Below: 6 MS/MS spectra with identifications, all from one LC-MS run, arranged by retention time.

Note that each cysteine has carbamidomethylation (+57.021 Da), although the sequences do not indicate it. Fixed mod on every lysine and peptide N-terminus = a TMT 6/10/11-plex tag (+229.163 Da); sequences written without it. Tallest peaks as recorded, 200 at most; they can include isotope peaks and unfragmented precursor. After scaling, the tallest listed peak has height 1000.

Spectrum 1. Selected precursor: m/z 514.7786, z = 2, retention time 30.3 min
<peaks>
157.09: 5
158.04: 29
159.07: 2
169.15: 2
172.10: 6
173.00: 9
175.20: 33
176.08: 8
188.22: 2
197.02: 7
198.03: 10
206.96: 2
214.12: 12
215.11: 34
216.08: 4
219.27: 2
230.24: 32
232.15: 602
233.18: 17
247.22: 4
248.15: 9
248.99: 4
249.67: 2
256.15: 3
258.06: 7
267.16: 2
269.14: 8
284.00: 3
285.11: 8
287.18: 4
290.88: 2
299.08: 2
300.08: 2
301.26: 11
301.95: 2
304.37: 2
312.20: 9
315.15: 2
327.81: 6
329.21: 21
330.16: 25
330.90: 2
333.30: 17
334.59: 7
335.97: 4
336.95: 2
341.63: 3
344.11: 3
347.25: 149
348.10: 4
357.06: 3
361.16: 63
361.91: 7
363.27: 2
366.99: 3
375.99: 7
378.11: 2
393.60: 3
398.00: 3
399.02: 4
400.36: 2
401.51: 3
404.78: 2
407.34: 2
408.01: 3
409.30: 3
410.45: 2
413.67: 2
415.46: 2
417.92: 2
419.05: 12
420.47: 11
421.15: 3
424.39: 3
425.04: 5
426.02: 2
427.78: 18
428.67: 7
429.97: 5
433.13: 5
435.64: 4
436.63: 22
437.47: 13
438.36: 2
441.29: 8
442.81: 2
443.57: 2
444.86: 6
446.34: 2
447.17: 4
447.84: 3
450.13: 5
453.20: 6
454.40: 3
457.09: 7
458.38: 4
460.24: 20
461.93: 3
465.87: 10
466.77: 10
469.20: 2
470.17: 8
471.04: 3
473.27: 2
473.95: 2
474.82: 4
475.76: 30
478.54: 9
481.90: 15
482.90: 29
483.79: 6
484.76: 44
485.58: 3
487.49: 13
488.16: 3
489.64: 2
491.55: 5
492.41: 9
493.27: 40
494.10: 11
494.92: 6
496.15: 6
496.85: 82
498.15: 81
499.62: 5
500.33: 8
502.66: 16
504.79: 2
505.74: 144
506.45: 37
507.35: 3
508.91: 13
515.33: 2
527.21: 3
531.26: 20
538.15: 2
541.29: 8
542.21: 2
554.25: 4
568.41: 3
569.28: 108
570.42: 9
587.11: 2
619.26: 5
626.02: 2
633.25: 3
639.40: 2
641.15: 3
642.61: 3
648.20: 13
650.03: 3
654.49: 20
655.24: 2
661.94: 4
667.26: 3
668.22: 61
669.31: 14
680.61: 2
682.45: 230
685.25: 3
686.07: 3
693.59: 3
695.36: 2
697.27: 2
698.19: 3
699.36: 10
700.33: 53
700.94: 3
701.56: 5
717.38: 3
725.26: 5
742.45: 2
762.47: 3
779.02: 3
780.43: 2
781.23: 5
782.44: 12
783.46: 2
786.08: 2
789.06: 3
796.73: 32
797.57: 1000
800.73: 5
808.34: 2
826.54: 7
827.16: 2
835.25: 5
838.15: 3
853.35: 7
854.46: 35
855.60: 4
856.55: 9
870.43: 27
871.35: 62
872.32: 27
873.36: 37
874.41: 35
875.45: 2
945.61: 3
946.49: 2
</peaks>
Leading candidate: MHAIN[+0.9840]GR - 0.99
Modifications: deamidation on N5; Precursor error: -0.9 ppm; Intensity explained: 65%; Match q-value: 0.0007
Matched peaks: 797.57 [b5], 232.15 [y2], 682.45 [b4], 347.25 [y3], 505.74 [precursor-H2O 2+], 569.28 [b3], 498.15 [b2], 361.16 [b1], 668.22 [y6], 854.46 [b6], 215.11 [y2-NH3], 175.20 [y1], 158.04 [y1-NH3], 330.16 [y3-NH3], 329.21 [y3-H2O], 669.31 [y6 iso1], 570.42 [b3 iso1], 855.60 [b6 iso1]

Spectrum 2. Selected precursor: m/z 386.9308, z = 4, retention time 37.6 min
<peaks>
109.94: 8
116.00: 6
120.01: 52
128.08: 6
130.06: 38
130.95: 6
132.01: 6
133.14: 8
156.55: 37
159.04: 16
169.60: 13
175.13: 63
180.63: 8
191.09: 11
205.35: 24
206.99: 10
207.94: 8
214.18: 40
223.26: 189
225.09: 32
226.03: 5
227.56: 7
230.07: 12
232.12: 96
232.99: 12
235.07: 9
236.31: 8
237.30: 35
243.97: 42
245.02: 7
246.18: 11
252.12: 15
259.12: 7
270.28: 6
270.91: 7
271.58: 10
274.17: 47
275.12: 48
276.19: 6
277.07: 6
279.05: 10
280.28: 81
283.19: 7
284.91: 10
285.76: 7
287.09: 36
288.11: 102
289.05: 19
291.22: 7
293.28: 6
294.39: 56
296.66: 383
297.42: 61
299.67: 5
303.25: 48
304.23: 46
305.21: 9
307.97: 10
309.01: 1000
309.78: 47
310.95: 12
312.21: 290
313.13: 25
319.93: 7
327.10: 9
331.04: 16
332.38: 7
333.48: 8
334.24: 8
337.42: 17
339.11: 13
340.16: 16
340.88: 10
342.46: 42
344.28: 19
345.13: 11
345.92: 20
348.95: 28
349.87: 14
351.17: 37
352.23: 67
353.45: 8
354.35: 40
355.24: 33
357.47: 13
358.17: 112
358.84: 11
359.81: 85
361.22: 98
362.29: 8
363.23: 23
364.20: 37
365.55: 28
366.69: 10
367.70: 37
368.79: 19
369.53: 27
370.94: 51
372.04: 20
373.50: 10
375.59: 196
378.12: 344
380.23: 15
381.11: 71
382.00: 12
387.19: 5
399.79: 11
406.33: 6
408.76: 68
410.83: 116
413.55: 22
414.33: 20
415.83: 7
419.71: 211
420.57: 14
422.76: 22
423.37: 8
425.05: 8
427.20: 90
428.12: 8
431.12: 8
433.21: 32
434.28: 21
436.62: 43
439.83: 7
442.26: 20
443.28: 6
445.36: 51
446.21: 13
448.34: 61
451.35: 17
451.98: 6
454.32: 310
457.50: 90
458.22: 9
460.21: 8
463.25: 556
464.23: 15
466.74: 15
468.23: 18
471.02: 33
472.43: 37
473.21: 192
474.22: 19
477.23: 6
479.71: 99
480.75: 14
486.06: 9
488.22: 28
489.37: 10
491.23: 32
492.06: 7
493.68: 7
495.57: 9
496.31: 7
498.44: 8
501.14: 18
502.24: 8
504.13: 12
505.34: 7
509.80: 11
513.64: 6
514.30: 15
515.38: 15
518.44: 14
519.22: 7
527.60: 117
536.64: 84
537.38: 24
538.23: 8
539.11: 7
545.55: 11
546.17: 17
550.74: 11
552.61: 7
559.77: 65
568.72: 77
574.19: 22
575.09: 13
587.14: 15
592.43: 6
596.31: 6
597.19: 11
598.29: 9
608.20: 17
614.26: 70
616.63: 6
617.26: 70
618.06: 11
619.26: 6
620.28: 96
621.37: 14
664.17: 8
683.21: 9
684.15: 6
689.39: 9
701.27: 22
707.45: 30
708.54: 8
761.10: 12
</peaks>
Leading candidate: GWFSHNCN[+0.9840]HR - 0.99
Modifications: deamidation on N8; Precursor error: -0.0 ppm; Intensity explained: 40%; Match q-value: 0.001
Matched peaks: 309.01 [y7 3+], 463.25 [y7 2+], 454.32 [y7-H2O 2+], 312.21 [y2], 419.71 [y6 2+], 473.21 [b2], 358.17 [y8 3+], 479.71 [b6 2+], 620.28 [b3], 427.20 [y3], 536.64 [y8 2+], 280.28 [y6 3+], 175.13 [y1], 120.01 [imm F], 287.09 [b1], 707.45 [b4], 701.27 [y5], 474.22 [b2 iso1], 621.37 [b3 iso1], 428.12 [y3 iso1], 708.54 [b4 iso1]

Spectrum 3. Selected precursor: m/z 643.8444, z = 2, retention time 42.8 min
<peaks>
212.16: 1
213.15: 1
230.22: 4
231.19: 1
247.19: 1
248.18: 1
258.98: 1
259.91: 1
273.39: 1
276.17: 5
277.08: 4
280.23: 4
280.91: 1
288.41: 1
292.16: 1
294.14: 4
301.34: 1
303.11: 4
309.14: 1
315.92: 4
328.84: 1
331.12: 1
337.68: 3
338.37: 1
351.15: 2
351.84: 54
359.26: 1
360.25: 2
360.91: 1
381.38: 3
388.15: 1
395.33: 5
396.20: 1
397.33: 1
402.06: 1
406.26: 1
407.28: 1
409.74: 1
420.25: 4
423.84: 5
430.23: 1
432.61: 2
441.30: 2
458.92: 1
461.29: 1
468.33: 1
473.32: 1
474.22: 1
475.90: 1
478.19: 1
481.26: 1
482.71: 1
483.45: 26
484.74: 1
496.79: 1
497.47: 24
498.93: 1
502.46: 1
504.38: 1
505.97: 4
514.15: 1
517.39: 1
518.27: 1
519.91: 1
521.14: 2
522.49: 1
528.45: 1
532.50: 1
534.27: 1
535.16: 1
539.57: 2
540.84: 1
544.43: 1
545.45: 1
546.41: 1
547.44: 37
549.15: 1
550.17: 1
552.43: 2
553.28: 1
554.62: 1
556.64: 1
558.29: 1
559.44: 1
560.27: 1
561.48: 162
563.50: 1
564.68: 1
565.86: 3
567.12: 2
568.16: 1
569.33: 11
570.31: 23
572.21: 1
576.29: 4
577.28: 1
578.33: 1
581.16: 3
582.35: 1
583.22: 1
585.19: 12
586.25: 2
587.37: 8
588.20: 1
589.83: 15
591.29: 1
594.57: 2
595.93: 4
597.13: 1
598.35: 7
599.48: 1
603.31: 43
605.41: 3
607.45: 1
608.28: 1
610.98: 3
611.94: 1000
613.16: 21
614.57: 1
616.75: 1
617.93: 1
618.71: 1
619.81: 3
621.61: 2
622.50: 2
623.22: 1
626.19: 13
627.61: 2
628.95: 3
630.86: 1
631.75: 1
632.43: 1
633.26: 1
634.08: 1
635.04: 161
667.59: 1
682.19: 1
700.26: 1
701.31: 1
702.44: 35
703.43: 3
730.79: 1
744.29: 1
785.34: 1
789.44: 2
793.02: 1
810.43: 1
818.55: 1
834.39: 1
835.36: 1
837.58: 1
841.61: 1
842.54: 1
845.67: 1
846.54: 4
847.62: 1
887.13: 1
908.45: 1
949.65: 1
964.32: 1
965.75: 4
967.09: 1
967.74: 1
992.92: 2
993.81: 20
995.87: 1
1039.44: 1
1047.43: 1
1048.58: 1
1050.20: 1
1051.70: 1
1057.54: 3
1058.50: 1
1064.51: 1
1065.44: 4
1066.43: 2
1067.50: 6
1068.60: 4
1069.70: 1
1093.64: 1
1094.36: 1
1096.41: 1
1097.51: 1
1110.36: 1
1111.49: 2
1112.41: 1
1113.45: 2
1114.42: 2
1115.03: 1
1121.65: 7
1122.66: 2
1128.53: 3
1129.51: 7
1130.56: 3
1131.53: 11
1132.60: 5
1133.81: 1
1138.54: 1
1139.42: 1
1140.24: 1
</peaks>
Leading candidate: KDSGFQM[+15.9949] - 0.98
Modifications: oxidation on M7; Precursor error: +0.0 ppm; Intensity explained: 20%; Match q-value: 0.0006; Peptide ends: one end was not made by the enzyme
Matched peaks: 561.48 [b6 2+], 635.04 [precursor-H2O 2+], 702.44 [b2], 497.47 [b5 2+], 703.43 [b2 iso1]

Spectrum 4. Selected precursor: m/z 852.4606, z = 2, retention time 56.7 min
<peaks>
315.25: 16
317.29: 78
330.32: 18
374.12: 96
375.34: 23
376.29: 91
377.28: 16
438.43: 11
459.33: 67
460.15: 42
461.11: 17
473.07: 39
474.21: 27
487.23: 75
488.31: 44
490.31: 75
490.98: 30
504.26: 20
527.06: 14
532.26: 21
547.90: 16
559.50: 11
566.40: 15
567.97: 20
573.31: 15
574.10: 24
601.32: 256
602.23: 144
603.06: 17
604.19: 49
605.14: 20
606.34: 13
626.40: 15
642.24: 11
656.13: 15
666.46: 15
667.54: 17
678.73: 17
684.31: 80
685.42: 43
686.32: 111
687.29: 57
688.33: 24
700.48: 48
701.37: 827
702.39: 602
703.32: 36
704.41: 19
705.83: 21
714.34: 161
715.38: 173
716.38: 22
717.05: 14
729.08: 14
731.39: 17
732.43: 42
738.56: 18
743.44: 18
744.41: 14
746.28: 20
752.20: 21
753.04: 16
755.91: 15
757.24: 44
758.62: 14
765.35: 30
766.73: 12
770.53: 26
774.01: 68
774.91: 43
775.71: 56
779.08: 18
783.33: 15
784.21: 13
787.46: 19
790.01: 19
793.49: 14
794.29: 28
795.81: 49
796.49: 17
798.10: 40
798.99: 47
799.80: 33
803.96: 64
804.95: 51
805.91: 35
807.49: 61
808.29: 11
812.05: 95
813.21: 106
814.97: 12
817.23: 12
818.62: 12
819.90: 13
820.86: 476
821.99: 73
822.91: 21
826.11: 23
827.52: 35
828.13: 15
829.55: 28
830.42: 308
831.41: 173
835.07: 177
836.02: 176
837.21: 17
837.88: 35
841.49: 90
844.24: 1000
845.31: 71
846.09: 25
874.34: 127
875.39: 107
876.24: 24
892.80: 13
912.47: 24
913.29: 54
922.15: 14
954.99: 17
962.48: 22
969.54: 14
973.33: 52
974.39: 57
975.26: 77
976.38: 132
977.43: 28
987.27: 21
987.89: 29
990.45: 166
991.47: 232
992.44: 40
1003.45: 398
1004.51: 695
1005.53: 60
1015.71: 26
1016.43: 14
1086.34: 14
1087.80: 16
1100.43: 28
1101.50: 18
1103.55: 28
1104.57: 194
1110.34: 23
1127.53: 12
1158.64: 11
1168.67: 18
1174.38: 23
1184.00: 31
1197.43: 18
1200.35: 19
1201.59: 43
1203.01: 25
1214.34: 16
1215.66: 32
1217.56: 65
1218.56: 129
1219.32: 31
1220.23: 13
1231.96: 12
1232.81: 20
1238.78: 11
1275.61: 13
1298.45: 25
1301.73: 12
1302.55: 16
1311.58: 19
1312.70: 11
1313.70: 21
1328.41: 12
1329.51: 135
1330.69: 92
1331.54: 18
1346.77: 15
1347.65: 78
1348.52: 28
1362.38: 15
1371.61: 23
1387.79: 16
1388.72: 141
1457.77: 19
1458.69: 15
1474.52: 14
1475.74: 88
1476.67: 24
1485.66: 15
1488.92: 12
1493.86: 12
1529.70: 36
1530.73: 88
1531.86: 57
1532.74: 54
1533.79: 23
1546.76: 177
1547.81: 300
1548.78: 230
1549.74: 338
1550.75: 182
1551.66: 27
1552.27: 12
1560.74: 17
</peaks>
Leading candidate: SGLNLCEPNNK - 0.99
Modifications: only the fixed ones; Precursor error: -0.7 ppm; Intensity explained: 32%; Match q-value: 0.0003; Peptide ends: one end was not made by the enzyme
Matched peaks: 844.24 [precursor-NH3 2+], 701.37 [y4], 1003.45 [b7], 830.42 [y5], 601.32 [b4], 831.41 [y5 iso1], 990.45 [y6], 714.34 [b5], 874.34 [b6], 374.12 [b2], 1330.69 [y9], 376.29 [y1], 684.31 [y4-NH3], 317.29 [b1], 487.23 [b3], 490.31 [y2], 459.33 [a3], 1217.56 [y8], 685.42 [y4-NH3 iso1], 1100.43 [b8], 1103.55 [y7], 1313.70 [y9-NH3], 1101.50 [b8 iso1], 1331.54 [y9 iso1], 377.28 [y1 iso1]

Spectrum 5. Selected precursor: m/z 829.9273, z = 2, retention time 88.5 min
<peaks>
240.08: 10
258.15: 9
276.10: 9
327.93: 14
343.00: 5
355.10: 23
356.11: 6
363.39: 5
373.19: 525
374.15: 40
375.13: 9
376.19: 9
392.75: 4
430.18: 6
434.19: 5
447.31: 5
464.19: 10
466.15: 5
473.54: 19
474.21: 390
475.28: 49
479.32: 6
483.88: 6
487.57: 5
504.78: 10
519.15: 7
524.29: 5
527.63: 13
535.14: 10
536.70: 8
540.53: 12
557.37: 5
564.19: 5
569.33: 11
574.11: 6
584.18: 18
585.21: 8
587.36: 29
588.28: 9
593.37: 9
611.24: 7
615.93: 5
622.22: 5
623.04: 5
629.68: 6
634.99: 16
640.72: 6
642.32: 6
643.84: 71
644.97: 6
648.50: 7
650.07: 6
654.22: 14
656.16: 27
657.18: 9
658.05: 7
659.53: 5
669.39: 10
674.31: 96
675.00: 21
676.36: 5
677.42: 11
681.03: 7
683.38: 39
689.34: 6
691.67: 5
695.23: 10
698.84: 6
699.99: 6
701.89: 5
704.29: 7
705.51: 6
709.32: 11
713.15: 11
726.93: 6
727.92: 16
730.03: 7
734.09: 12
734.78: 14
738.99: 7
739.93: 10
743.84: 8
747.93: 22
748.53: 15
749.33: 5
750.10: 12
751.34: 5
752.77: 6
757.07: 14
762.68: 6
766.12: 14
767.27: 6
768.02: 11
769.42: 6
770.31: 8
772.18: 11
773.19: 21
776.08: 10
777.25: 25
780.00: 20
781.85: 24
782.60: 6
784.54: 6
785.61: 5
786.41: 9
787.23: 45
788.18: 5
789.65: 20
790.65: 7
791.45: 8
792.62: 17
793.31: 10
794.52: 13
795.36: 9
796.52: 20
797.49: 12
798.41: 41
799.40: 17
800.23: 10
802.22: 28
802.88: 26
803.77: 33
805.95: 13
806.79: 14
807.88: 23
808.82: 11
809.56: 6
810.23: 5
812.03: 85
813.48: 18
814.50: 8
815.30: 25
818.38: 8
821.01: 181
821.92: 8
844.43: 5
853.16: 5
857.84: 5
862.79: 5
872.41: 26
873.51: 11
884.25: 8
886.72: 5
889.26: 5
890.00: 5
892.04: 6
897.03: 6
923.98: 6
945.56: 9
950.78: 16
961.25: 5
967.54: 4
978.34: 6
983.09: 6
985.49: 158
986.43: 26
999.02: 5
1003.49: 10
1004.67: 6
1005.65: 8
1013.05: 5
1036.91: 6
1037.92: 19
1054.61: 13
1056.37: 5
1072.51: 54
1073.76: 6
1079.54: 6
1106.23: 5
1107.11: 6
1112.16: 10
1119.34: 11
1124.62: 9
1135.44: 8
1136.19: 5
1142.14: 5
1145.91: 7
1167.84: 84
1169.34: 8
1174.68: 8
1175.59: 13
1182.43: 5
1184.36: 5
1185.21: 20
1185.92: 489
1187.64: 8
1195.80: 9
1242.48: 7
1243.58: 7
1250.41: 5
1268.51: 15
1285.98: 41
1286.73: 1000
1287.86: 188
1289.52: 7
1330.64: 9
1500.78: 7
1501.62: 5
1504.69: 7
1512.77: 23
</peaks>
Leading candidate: YAASSYLSLTPEQ - 0.99
Modifications: only the fixed ones; Precursor error: -0.1 ppm; Intensity explained: 53%; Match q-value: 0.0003; Peptide ends: one end was not made by the enzyme
Matched peaks: 1286.73 [b10], 373.19 [y3], 474.21 [y4], 1287.86 [b10 iso1], 821.01 [precursor-H2O 2+], 985.49 [b7], 674.31 [y6], 1072.51 [b8], 475.28 [y4 iso1], 374.15 [y3 iso1], 587.36 [y5], 656.16 [y6-H2O], 872.41 [b6], 986.43 [b7 iso1], 1512.77 [b12], 355.10 [y3-H2O], 873.51 [b6 iso1], 657.18 [y6-H2O iso1], 588.28 [y5 iso1], 356.11 [y3-H2O iso1]

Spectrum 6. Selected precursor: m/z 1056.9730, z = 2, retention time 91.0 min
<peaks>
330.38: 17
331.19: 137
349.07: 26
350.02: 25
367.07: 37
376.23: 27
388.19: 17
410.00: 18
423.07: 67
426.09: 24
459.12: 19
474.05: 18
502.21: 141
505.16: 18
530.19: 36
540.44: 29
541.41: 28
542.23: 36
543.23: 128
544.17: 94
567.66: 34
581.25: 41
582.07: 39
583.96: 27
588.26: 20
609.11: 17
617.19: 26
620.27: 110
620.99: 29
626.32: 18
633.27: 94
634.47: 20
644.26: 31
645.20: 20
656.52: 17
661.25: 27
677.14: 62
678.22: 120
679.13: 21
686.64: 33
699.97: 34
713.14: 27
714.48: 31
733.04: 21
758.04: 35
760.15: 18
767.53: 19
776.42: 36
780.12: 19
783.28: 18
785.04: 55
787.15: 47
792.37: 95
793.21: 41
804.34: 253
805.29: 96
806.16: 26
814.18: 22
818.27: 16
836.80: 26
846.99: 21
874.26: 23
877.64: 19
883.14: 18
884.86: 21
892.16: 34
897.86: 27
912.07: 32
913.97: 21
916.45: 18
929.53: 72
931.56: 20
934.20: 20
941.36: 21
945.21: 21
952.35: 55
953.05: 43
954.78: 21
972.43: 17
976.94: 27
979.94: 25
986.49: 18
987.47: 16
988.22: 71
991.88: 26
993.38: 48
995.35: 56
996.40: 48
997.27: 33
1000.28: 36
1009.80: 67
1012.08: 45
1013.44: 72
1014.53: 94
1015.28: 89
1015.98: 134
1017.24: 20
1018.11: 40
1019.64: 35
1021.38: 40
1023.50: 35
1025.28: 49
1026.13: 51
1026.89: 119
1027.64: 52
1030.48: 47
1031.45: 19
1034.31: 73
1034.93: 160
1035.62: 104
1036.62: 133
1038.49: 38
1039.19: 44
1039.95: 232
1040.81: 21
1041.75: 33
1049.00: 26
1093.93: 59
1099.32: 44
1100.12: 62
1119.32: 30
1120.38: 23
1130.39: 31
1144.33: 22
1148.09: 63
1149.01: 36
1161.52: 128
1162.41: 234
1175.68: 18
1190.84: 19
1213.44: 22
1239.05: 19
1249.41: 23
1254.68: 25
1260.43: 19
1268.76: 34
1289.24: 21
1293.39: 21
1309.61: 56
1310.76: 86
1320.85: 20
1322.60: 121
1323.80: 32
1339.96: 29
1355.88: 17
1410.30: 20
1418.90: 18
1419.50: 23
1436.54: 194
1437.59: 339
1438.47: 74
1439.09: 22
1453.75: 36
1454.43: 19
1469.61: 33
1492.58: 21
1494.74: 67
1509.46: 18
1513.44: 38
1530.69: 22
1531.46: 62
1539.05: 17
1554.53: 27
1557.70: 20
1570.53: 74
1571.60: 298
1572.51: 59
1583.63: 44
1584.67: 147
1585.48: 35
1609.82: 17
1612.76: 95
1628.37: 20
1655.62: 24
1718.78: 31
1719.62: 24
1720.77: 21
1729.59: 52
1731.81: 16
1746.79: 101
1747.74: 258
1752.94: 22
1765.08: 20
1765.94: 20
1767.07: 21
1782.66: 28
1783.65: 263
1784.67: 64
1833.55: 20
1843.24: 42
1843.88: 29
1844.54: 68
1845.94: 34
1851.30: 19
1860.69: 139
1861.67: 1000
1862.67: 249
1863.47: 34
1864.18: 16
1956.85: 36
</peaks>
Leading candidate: TPDTCPLFCDFYNPH - 0.99
Modifications: only the fixed ones; Precursor error: +1.4 ppm; Intensity explained: 17%; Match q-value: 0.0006; Peptide ends: one end was not made by the enzyme
Matched peaks: 804.34 [b5], 1436.54 [b10], 1860.69 [b13], 331.19 [b1], 543.23 [b3], 1161.52 [b8], 1746.79 [b12], 805.29 [b5 iso1], 792.37 [y6], 1014.53 [b7], 1570.53 [y12], 1309.61 [y10], 952.35 [y7], 1583.63 [b11], 1099.32 [y8], 793.21 [y6 iso1], 367.07 [y3], 530.19 [y4], 776.42 [a5], 1469.61 [y11], 644.26 [b4], 1782.66 [y14], 349.07 [y3-H2O]

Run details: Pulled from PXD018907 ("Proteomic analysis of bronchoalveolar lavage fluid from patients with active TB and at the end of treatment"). Sample organism: Homo sapiens. Conditions of this sample: material: bronchoalveolar lavage fluid supernatant; mixed groups: active TB pretreatment and end of treatment in one TMT set; extract: albumin and IgG depleted, C18 StageTip fractionated peptides; fraction: fraction 4. The digest was prepared with trypsin. Tandem mass spectra were obtained on Orbitrap Fusion Lumos by means of CID fragmentation. Fragment masses are of low resolution, good to about 0.5 m/z.